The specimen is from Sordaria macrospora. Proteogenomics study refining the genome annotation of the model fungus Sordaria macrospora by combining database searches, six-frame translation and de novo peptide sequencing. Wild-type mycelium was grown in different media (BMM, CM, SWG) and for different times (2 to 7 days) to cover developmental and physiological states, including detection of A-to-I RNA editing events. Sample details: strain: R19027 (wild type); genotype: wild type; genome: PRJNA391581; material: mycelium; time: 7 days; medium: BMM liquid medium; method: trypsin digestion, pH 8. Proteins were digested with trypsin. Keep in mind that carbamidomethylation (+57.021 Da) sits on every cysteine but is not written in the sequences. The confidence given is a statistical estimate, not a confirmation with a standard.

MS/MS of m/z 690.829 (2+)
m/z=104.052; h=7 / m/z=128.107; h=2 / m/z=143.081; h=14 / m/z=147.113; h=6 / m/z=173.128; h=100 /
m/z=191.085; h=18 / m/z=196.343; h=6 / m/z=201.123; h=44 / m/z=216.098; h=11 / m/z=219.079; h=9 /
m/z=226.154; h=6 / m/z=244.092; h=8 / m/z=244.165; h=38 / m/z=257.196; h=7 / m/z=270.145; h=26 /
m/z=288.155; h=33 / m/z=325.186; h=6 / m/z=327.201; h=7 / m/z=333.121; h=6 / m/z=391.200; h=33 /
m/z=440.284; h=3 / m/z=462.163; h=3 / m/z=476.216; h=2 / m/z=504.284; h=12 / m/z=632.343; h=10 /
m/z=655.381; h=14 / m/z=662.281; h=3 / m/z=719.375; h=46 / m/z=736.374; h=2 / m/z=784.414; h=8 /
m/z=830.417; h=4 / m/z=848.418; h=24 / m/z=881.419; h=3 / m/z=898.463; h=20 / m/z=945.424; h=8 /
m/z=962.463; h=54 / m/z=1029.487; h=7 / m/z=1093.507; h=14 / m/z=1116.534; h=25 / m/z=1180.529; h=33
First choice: SLSMNESQIM(+15.99)PK
Certainty: 0.99
Modified residues: oxidation on M10; Chemical formula: C56H97N15O21S2; Share of listed intensity explained: 91%; Bonds covered: 10 of 11; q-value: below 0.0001; Neutral mass: 1379.643 Da
Annotation: y1 147.11, y2 244.17, y3 391.20, y4 504.28, y5 632.34, y6 719.38, y7 848.42, y8 962.46, y9 1093.51, y10 1180.53, b2 201.12, b3 288.16, b6 662.28, y2-H2O 226.15, y3-CH4SO 327.20, y4-CH4SO 440.28, y6-CH4SO 655.38, y7-CH4SO 784.41, y8-CH4SO 898.46, y10-CH4SO 1116.53, b3-H2O 270.15, a2 173.13, SM-CO internal 191.09, SQ internal 216.10, SM internal 219.08, NE internal 244.09, SMN internal 333.12, SMNE internal 462.16, SQIM(+15.99) internal 476.22, immonium M 104.05